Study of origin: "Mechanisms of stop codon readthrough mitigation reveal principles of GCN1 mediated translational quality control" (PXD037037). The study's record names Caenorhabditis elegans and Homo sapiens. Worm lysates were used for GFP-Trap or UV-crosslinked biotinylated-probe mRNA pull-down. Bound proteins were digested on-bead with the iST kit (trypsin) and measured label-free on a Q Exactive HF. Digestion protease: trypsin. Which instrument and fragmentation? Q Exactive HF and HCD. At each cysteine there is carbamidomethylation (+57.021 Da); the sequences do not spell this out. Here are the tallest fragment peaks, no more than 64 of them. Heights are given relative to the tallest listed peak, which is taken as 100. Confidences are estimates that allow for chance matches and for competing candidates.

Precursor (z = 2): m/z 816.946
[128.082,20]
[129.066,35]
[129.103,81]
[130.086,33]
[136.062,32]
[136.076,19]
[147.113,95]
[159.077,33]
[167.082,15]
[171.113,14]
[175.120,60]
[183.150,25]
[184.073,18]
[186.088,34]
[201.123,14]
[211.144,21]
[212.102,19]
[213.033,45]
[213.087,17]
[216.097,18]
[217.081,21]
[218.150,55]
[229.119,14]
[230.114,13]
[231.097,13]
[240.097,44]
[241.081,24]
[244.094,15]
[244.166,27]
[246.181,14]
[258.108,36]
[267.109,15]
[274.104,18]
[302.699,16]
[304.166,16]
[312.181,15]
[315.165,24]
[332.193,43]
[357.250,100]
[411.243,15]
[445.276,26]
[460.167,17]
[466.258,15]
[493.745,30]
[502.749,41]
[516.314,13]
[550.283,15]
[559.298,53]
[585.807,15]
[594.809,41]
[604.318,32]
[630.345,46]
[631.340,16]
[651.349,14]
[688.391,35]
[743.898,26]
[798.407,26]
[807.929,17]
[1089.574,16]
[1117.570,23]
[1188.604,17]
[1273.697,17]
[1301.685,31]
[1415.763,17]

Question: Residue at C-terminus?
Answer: Lysine, i.e. K.

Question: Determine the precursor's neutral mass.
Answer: A neutral mass of 1631.877 Da follows from (m/z − 1.00728) × 2.

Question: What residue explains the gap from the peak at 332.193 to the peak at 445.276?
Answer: Measured gap 113.083 versus residue mass 113.084: a match to leucine or isoleucine (L/I).

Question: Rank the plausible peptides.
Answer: EQPHREVQLALNAK [99%]

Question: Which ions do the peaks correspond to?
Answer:
129.103  y1-H2O
130.086  y1-NH3
147.113  y1
186.088  internal-NA
201.123  y2-NH3
218.150  y2
229.119  internal-EV
230.114  a2
240.097  b2-H2O
241.081  b2-NH3
258.108  b2
315.165  y3-NH3
332.193  y3
445.276  y4
493.745  b8-H2O²⁺
502.749  b8²⁺
516.314  y5
550.283  b9-H2O²⁺
559.298  b9²⁺
585.807  b10-H2O²⁺
594.809  b10²⁺
651.349  b11²⁺
688.391  y12²⁺
743.898  b13²⁺
807.929  precursor-H2O²⁺
1089.574  a9
1117.570  b9
1188.604  b10
1273.697  a11
1301.685  b11

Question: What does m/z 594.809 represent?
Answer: m/z 594.809 is assigned as b10²⁺, that is, the first 10 residues (EQPHREVQLA), charge 2+.